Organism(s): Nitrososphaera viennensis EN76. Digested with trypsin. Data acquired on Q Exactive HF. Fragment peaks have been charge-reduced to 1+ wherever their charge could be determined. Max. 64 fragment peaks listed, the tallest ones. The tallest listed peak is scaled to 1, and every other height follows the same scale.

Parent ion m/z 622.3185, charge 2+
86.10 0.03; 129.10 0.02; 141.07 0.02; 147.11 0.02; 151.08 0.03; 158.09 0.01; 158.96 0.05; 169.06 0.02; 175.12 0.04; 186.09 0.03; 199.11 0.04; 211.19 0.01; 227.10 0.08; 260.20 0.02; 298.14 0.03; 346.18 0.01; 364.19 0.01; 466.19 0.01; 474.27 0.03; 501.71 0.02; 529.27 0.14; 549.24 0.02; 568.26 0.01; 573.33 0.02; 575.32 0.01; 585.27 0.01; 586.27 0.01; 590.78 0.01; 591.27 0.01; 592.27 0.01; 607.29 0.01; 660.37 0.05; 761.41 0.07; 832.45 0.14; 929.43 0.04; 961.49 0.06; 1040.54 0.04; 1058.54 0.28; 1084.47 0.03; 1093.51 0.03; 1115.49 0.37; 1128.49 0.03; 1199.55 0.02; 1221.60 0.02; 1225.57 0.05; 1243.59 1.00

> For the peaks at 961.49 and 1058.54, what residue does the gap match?
The gap comes to 97.05. The residue that fits is proline (P), residue mass 97.05.

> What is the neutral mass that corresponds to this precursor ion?
Computed: 1242.622 Da. Method: (m/z − 1.00728) × 2.

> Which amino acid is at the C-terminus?
The residue is arginine (R).

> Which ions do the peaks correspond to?
m/z 1058.54: y10
m/z 832.45: y8
m/z 761.41: y7
m/z 961.49: y9
m/z 660.37: y6
m/z 1040.54: y10-H2O
m/z 175.12: y1
m/z 474.27: y4
m/z 86.10: imm(L/I)
m/z 186.09: b2
m/z 298.14: int. PEA
m/z 169.06: b2-NH3
m/z 573.33: y5
m/z 466.19: b5-NH3
m/z 158.09: a2

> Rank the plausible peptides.
ANPEATSVALDR - 99%